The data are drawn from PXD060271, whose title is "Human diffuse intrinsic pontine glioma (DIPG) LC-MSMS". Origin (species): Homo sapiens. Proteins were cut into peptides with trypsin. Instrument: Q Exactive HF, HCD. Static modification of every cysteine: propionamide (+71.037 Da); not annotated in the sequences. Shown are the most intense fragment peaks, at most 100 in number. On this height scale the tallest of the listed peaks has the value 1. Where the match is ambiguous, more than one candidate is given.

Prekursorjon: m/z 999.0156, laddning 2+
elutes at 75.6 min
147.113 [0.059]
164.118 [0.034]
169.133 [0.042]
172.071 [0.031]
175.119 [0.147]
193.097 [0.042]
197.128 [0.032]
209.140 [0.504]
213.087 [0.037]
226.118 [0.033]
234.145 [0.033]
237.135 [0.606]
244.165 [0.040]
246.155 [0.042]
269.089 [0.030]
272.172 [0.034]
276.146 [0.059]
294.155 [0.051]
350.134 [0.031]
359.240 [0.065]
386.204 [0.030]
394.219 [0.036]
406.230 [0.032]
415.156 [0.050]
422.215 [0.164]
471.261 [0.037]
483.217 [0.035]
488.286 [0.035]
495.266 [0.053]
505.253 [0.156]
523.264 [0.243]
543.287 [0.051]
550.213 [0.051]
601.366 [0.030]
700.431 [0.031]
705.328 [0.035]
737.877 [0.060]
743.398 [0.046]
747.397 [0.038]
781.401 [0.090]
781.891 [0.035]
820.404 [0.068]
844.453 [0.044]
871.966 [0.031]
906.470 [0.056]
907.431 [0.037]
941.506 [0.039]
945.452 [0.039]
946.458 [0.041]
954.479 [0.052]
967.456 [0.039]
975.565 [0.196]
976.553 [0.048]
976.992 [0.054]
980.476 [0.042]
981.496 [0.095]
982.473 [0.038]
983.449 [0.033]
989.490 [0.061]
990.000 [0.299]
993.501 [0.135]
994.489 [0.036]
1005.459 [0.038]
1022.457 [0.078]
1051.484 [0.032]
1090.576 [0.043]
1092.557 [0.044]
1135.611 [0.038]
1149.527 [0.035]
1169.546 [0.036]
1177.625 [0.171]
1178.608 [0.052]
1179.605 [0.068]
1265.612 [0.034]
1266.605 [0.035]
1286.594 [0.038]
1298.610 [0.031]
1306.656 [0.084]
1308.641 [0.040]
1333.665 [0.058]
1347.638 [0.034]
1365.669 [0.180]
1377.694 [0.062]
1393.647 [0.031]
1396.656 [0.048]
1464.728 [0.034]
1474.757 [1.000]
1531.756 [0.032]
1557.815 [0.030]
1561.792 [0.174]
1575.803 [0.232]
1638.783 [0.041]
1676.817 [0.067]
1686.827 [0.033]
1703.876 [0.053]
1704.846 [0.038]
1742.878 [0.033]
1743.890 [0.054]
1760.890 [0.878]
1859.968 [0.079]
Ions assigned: y1 175.119; y2 246.155; y3 359.240; y4 488.286; y5 601.366; y6 700.431; y8 975.565; y9 1090.576; y10 1177.625; y11 1306.656; y12 1377.694; y13 1474.757; y13^2 737.877; y14 1575.803; y15 1703.876; y16 1760.890; y17 1859.968; b2 237.135; b3 294.155; b4 422.215; b5 523.264; b8 820.404; b9 907.431; b10 1022.457; b13 1396.656; b15 1638.783; y4-NH3 471.261; y14-H2O 1557.815; y15-NH3 1686.827; y16-H2O 1742.878; b3-H2O 276.146; b5-H2O 505.253; a2 209.140; a4 394.219; a5 495.266; precursor-H2O^2 990.000; internal SDF 350.134; internal VGQT 386.204; y16-H2O 13C 1743.890
First choice: HVGQTPAESDFQVLEIAR (99%)
Modified residues: none; Formula: C87H137N25O29; Monoisotopic mass: 1996.0014 Da; Explained intensity: 67%; Bond coverage: 16 of 17; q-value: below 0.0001; From protein: FERM, ARHGEF and pleckstrin domain-containing protein 2 (FARP2, O94887); Protein positions: 207-224; Organism: Homo sapiens; Precursor neutral mass: 1996.017 Da